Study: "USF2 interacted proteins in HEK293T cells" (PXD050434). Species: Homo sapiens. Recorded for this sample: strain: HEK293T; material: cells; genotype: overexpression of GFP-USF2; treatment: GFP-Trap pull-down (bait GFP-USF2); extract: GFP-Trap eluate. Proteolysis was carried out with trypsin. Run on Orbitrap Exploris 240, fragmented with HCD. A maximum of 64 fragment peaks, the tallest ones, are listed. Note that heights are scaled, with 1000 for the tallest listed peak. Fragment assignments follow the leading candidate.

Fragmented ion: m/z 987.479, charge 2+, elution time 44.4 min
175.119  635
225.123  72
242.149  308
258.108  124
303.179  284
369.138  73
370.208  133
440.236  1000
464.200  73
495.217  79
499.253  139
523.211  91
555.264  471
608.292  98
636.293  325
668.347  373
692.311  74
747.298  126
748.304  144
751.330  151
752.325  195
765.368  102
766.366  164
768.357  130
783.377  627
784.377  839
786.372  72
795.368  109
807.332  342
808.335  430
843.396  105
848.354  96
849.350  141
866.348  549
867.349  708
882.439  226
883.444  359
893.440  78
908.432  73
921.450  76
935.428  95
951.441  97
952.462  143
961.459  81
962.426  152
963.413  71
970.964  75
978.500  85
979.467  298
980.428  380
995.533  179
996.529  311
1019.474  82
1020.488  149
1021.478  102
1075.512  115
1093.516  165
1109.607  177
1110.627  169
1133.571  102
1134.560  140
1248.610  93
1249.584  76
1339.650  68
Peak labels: y1 = 175.12 | y2 = 303.18 | y3 = 440.24 | y4 = 555.26 | y5 = 668.35 | y6 = 783.38 | y7 = 882.44 | y8 = 995.53 | b2 = 242.15 | b3 = 370.21 | b4 = 523.21 | b5 = 636.29 | b6 = 751.33 | b7 = 866.35 | y6-H2O = 765.37 | y8-NH3 = 978.50 | b2-NH3 = 225.12 | a4 = 495.22
Match: LQQELDDLLVDLDHQR plus an aluminium ion in place of three protons (+23.958 Da), site not determined [90%]
From protein: Myosin-9 (MYH9, P35579); Organism: Homo sapiens; Precursor neutral mass: 1972.943 Da